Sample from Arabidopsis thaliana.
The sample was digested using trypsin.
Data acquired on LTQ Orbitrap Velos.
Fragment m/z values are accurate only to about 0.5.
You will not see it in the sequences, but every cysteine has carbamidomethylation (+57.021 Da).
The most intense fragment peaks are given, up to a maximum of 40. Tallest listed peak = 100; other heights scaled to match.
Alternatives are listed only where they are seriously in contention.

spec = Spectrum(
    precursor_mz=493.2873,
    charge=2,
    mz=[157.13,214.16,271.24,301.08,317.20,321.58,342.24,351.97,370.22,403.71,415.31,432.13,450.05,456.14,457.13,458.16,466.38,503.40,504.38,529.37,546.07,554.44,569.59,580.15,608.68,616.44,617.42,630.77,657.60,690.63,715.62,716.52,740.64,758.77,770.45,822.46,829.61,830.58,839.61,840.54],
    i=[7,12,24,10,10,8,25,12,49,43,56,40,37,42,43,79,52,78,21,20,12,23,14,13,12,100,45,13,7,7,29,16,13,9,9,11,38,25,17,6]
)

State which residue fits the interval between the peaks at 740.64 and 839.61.
The step is 98.97; valine (V) has residue mass 99.07 and matches it.

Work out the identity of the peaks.
ion	m/z
y6+	715.62
y8+	829.61
y8++	415.31
b1+	157.13
b2+	214.16
b3+	271.24
b7+	740.64
b8+	839.61
b8-NH3+	822.46
y6+ isotope	716.52
y8+ isotope	830.58
b8+ isotope	840.54

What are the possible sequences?
(+27.99)-QGGKDILVK
Estimated probability: 90%

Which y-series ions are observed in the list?
y6 and y8.

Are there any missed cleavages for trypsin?
missed=1; after K4.

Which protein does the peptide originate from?
Phospholipase D alpha 1 (PLDALPHA1, Q38882), residues 431 to 439; the same sequence is also encoded elsewhere (other genes: 5).